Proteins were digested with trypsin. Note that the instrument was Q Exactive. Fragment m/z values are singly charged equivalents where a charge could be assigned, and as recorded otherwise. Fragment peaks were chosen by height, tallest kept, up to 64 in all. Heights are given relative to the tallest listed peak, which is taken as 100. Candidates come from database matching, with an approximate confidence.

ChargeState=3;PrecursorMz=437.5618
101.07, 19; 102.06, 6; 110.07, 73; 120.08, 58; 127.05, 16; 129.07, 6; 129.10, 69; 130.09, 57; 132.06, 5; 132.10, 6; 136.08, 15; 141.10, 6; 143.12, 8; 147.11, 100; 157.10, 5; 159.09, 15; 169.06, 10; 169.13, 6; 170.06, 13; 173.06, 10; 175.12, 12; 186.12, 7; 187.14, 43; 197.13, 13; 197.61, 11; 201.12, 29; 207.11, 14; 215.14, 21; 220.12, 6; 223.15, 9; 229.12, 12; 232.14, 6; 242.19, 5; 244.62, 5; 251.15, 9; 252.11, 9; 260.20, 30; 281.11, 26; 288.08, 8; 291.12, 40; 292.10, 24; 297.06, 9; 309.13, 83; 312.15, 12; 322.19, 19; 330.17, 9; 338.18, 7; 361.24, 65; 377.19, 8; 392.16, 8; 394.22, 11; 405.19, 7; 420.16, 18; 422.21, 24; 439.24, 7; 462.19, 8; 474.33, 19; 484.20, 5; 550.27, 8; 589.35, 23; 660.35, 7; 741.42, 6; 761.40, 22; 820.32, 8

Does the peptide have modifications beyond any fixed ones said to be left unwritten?
No, none.

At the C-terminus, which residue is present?
Lysine, symbol K.

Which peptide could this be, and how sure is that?
GNHIQGDDITIK, probability 0.99

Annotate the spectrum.
101.07 [Q immonium] | 110.07 [H immonium] | 129.10 [y1-H2O] | 130.09 [y1-NH3] | 147.11 [y1] | 173.06 [internal GD] | 187.14 [internal IT-CO] | 197.13 [internal IT-H2O] | 201.12 [internal DI-CO] | 215.14 [internal IT] | 223.15 [internal HI-CO] | 229.12 [internal DI] | 242.19 [y2-H2O] | 251.15 [internal HI] | 252.11 [internal NH] | 260.20 [y2] | 288.08 [internal GDD] | 291.12 [b3-H2O] | 292.10 [b3-NH3] | 309.13 [b3] | 312.15 [internal DIT-H2O] | 330.17 [internal DIT] | 361.24 [y3] | 394.22 [a4] | 405.19 [b4-NH3] | 422.21 [b4] | 474.33 [y4] | 550.27 [b5] | 589.35 [y5] | 761.40 [y7] | 820.32 [b8-NH3]

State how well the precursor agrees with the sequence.
The calculated value is m/z 437.5615, and the resulting error is +0.7 ppm.

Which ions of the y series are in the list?
y1, y2, y3, y4, y5 and y7.

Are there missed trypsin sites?
None.